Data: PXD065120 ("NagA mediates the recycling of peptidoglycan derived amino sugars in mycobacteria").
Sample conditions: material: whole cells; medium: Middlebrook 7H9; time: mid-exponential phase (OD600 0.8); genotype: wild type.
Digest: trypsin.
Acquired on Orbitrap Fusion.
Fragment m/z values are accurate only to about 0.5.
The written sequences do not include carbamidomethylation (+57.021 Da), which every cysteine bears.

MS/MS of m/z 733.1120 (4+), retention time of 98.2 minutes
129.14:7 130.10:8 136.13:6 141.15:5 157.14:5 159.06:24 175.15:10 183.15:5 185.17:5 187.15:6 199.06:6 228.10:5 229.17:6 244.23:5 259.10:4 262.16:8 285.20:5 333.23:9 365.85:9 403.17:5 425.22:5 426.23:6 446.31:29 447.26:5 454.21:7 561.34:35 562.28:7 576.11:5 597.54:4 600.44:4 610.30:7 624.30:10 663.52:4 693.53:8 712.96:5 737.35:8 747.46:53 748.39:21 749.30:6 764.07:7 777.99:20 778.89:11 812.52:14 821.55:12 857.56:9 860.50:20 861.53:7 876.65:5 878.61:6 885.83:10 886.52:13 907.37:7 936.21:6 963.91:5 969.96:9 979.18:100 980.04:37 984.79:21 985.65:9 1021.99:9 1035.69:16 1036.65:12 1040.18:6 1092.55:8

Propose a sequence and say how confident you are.
1. GGSDHGLIMQGPHGPISEADILWDLASR (99%)

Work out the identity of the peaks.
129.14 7 n/a
130.10 8 n/a
136.13 6 n/a
141.15 5 n/a
157.14 5 y1-H2O
159.06 24 Imm-W
175.15 10 y1
183.15 5 n/a
185.17 5 n/a
187.15 6 n/a
199.06 6 n/a
228.10 5 n/a
229.17 6 n/a
244.23 5 y2-H2O
259.10 4 n/a
262.16 8 y2
285.20 5 n/a
333.23 9 y3
365.85 9 n/a
403.17 5 n/a
425.22 5 n/a
426.23 6 n/a
446.31 29 y4
447.26 5 y4 iso1
454.21 7 b5
561.34 35 y5
562.28 7 y5 iso1
576.11 5 n/a
597.54 4 n/a
600.44 4 n/a
610.30 7 n/a
624.30 10 b7
663.52 4 n/a
693.53 8 n/a
712.96 5 n/a
737.35 8 b8
747.46 53 y6
748.39 21 y6 iso1
749.30 6 n/a
764.07 7 n/a
777.99 20 b16 2+
778.89 11 n/a
812.52 14 b17-H2O 2+
821.55 12 b17 2+
857.56 9 n/a
860.50 20 y7
861.53 7 y7 iso1
876.65 5 n/a
878.61 6 n/a
885.83 10 b18 2+
886.52 13 n/a
907.37 7 n/a
936.21 6 n/a
963.91 5 n/a
969.96 9 b20-H2O 2+
979.18 100 b20 2+
980.04 37 n/a
984.79 21 n/a
985.65 9 n/a
1021.99 9 n/a
1035.69 16 b21 2+
1036.65 12 n/a
1040.18 6 n/a
1092.55 8 n/a

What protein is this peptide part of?
MurNAc-LAA domain-containing protein (MSMEI_6744, I7FPF9), residues 202 to 229 (shared; other genes: 1).

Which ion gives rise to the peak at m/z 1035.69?
What appears at m/z 1035.69 is b21 2+, namely the first 21 residues (GGSDHGLIMQGPHGPISEADI), charge 2+.

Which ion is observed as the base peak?
Peak m/z 979.18 -> b20 2+: the first 20 residues (GGSDHGLIMQGPHGPISEAD), charge 2+.

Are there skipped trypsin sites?
Missed sites: 0.